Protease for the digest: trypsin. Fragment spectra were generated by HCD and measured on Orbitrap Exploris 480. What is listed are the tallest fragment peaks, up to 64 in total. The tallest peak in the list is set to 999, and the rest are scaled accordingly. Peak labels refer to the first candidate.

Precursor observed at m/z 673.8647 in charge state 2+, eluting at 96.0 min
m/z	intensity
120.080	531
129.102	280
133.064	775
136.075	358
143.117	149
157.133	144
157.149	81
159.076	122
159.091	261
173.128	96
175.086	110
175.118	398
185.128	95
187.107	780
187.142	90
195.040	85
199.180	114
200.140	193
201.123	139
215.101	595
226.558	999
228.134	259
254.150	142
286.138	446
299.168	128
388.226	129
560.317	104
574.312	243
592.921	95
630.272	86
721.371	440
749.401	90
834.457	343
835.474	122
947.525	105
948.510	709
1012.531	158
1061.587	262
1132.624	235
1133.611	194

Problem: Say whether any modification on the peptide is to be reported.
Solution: No, none.

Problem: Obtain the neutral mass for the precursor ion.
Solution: 1345.715 Da, calculated as (m/z − 1.00728) × 2.

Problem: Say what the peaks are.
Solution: 175.118 y1; 388.226 y3; 574.312 y4; 721.371 y5; 834.457 y6; 948.510 y7; 1061.587 y8; 1132.624 y9; 215.101 b2; 286.138 b3; 187.107 a2; 157.133 AL-28 internal; 185.128 AL internal; 200.140 LN-28 internal; 228.134 LN internal; 299.168 ALN internal; 120.080 imm F; 159.091 imm W

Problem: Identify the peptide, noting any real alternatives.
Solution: DVALNLFWVNR
How sure: confident, 99%